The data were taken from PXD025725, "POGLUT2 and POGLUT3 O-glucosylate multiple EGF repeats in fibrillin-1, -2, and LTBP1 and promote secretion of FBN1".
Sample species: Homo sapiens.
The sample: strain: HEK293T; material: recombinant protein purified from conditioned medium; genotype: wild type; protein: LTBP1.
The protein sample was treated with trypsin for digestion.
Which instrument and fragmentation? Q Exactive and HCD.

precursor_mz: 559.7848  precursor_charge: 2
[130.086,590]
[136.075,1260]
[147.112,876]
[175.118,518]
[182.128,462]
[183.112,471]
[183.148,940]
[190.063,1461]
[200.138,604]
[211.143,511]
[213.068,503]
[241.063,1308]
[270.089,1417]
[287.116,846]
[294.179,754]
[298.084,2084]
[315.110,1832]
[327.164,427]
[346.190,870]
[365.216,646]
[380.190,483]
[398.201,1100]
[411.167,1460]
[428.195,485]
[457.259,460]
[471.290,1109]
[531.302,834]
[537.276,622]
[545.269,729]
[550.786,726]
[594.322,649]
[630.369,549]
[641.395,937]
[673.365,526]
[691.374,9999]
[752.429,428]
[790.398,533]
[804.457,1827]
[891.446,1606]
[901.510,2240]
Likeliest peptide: [+57.0215]-C[+57.0215]PLPGTAAFK (confidence 90%)
Formula: C50H79N13O14S; Calculated mass: 1117.5590 Da; Precursor error: -3.5 ppm; Backbone bonds with an ion: 7 of 9; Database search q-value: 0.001; Protein's organism: Homo sapiens; Measured neutral mass: 1117.555 Da; Stretches of unproven order: G5-A7
Peak identities: 691.374 = y7 | 901.510 = y9 | 315.110 = b2 | 804.457 = y8 | 190.063 = a1 | 398.201 = PGTAA internal | 183.148 = PL-CO internal | 147.112 = y1 | 346.190 = y7++ | 287.116 = a2 | 294.179 = y2 | 545.269 = PGTAAF internal | 594.322 = y6 | 365.216 = y3 | 130.086 = y1-NH3 | 673.365 = y7-H2O | 211.143 = PL internal | 428.195 = b3 | 327.164 = PGTA internal